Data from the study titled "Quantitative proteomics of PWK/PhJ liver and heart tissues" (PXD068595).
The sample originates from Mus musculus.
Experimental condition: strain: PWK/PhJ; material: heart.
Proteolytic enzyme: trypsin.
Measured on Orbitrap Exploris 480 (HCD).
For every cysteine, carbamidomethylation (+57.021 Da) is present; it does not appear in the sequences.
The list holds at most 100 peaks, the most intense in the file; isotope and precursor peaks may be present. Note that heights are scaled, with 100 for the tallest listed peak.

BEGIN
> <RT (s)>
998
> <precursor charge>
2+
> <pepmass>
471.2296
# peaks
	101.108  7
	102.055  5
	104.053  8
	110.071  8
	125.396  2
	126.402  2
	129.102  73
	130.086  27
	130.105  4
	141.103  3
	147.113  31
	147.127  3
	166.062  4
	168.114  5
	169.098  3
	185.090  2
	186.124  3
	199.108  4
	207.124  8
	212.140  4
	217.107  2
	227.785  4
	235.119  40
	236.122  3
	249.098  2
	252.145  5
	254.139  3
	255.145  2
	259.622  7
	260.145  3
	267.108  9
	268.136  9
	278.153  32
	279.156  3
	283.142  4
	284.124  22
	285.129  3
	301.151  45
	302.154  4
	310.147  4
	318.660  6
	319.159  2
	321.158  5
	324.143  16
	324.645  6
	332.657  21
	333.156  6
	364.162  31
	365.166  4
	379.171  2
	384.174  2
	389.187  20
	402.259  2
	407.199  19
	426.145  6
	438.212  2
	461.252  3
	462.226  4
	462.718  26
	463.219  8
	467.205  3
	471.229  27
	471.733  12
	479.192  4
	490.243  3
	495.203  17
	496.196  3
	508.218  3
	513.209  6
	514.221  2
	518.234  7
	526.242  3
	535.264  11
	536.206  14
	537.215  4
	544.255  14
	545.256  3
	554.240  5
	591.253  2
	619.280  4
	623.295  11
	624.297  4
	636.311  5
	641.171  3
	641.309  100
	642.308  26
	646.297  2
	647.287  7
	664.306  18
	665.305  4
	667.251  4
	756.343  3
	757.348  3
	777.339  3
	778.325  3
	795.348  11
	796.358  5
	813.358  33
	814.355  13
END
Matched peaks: 147.113 is y1, 278.153 is y2, 407.199 is y3, 544.255 is y4, 641.309 is y5, 321.158 is y5 2+, 756.343 is y6, 813.358 is y7, 186.124 is b2, 301.151 is b3, 535.264 is b5, 268.136 is b5 2+, 664.306 is b6, 332.657 is b6 2+, 795.348 is b7, 129.102 is y1-H2O, 130.086 is y1-NH3, 260.145 is y2-H2O, 389.187 is y3-H2O, 526.242 is y4-H2O, 623.295 is y5-H2O, 168.114 is b2-H2O, 169.098 is b2-NH3, 283.142 is b3-H2O, 284.124 is b3-NH3, 518.234 is b5-NH3, 259.622 is b5-NH3 2+, 646.297 is b6-H2O, 324.143 is b6-NH3 2+, 777.339 is b7-H2O, 778.325 is b7-NH3, 101.108 is a1, 636.311 is a6, 462.226 is precursor-H2O 2+, 462.718 is precursor-NH3 2+, 471.229 is precursor 2+, 207.124 is internal PH-CO, 235.119 is internal PH, 249.098 is internal HE-H2O, 267.108 is internal HE, 364.162 is internal PHE, 479.192 is internal DPHE, 495.203 is internal PHEM, 102.055 is imm E, 104.053 is imm M, 110.071 is imm H, 130.105 is y1-H2O isotope, 236.122 is internal PH isotope, 279.156 is y2 isotope, 285.129 is b3-NH3 isotope, 302.154 is b3 isotope, 324.645 is b6-NH3 2+ isotope, 333.156 is b6 2+ isotope, 365.166 is internal PHE isotope, 463.219 is precursor-NH3 2+ isotope, 471.733 is precursor 2+ isotope, 545.256 is y4 isotope, 624.297 is y5-H2O isotope, 642.308 is y5 isotope, 665.305 is b6 isotope, 757.348 is y6 isotope, 796.358 is b7 isotope, 814.355 is y7 isotope
Leading candidate: KGDPHEMK, probability 99%
Chemical formula: C39H64N12O13S
Explained intensity: 87%
Protein's organism: Mus musculus
Measured neutral mass: 940.445 Da
Residues whose order the peaks leave open: none